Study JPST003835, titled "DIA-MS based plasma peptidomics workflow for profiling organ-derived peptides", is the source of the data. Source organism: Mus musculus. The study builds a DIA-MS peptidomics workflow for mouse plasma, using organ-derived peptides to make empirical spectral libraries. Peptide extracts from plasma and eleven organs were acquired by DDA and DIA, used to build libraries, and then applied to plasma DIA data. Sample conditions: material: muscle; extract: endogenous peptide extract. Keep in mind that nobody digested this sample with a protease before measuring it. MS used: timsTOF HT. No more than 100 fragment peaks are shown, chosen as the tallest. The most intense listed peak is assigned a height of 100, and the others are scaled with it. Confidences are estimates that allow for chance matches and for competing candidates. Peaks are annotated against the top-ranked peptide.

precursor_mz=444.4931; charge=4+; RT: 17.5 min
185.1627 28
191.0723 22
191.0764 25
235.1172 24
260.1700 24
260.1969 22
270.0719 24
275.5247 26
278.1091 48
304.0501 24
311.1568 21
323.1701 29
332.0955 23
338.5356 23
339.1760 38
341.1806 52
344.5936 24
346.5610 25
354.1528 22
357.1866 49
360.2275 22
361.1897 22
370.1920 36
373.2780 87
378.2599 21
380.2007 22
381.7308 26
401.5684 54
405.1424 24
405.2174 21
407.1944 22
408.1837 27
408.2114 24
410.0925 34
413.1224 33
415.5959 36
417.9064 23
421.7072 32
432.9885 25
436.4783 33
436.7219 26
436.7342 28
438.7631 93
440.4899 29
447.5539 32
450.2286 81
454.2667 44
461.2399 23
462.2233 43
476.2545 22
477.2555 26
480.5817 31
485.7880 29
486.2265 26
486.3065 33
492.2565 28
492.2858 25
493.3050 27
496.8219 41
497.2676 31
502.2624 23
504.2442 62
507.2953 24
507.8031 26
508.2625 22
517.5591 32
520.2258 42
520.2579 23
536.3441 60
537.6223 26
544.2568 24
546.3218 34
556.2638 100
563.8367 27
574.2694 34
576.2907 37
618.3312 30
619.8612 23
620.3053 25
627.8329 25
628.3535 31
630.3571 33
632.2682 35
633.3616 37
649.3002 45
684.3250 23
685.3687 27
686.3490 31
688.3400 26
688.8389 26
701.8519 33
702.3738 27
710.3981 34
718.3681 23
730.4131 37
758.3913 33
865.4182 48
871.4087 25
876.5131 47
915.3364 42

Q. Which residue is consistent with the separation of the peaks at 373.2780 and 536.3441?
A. Between the peaks lies a gap of 163.0661, matching tyrosine (Y), for which the residue mass is 163.0633.

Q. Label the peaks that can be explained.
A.
y2: 260.20
y8³⁺: 338.54
b4-H2O: 339.18
int PDK: 341.18
b4: 357.19
y3: 373.28
y6-NH3²⁺: 381.73
int DKY: 407.19
y7²⁺: 438.76
b8²⁺: 450.23
a5: 492.26
int PDKY: 504.24
y8²⁺: 507.30
b5: 520.26
y4: 536.34
b10²⁺: 556.26
y9²⁺: 563.84
b11²⁺: 620.31
y10²⁺: 628.35
b6-NH3: 632.27
b6: 649.30
b12²⁺: 701.85
int PDKYIL: 730.41
b13²⁺: 758.39
y7: 876.51

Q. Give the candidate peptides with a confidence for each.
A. GGKNYELHPDKYILK
Conf.: very high, 99%

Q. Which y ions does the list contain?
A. y2, y3, y4, y7, y8, y9 and y10.

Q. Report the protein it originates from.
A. Cathepsin D (Ctsd, P18242), residues 341 to 355; the same sequence is also encoded elsewhere (other genes: 1).

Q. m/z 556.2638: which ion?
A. m/z 556.2638 is identified as b10²⁺, representing the first 10 residues (GGKNYELHPD), charge 2+.

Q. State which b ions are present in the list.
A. b4, b5, b6, b8, b10, b11, b12 and b13.